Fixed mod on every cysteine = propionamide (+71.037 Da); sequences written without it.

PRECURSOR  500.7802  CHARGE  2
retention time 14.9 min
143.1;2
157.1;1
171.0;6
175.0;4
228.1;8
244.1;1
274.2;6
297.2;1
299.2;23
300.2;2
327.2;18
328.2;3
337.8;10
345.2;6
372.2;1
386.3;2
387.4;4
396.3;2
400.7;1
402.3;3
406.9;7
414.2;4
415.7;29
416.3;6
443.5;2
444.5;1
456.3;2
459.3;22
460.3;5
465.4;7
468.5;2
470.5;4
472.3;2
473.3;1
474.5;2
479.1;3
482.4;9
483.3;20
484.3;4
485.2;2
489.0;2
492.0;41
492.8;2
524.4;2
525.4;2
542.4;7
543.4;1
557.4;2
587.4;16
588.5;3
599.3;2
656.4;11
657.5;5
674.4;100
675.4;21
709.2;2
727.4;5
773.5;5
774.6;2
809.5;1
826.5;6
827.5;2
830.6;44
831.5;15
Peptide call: AVGVSQGQVR
Match probability: 0.99
Formula: C41H73N15O14
Error: -0.3 ppm
Share of listed intensity explained: 80%
Bonds covered: 9 of 9
What each peak is:
143.1;2 "unknown"
157.1;1 "unknown"
171.0;6 "b2"
175.0;4 "unknown"
228.1;8 "b3"
244.1;1 "unknown"
274.2;6 "y2"
297.2;1 "unknown"
299.2;23 "a4"
300.2;2 "unknown"
327.2;18 "b4"
328.2;3 "unknown"
337.8;10 "y6^2+"
345.2;6 "unknown"
372.2;1 "unknown"
386.3;2 "a5"
387.4;4 "y7^2+"
396.3;2 "b5-18"
400.7;1 "unknown"
402.3;3 "y3"
406.9;7 "unknown"
414.2;4 "b5"
415.7;29 "y8^2+"
416.3;6 "unknown"
443.5;2 "unknown"
444.5;1 "unknown"
456.3;2 "unknown"
459.3;22 "y4"
460.3;5 "y4 isotope"
465.4;7 "y9^2+"
468.5;2 "unknown"
470.5;4 "unknown"
472.3;2 "unknown"
473.3;1 "unknown"
474.5;2 "unknown"
479.1;3 "unknown"
482.4;9 "unknown"
483.3;20 "unknown"
484.3;4 "unknown"
485.2;2 "unknown"
489.0;2 "unknown"
492.0;41 "prec-18^2+"
492.8;2 "unknown"
524.4;2 "b6-18"
525.4;2 "unknown"
542.4;7 "b6"
543.4;1 "b6 isotope"
557.4;2 "unknown"
587.4;16 "y5"
588.5;3 "y5 isotope"
599.3;2 "b7"
656.4;11 "y6-18"
657.5;5 "unknown"
674.4;100 "y6"
675.4;21 "y6 isotope"
709.2;2 "unknown"
727.4;5 "b8"
773.5;5 "y7"
774.6;2 "y7 isotope"
809.5;1 "unknown"
826.5;6 "b9"
827.5;2 "b9 isotope"
830.6;44 "y8"
831.5;15 "y8 isotope"

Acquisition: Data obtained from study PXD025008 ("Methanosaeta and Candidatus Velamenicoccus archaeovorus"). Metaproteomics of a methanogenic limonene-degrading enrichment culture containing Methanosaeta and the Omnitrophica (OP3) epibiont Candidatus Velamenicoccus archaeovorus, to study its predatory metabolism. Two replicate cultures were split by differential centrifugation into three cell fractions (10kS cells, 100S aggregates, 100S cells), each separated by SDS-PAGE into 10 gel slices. The sample: run type: fraction series; organism: Methanosaeta and Candidatus Velamenicoccus archaeovorus (enrichment culture); material: cells; medium: methanogenic medium with limonene as carbon source; extract: 10 000 S pellet (10kS cells); fraction: gel slice 02. The sample was digested using trypsin. Mass spectrometer LTQ Orbitrap Velos, fragmentation CID. Fragments were measured at unit resolution, so match them within 0.5 m/z.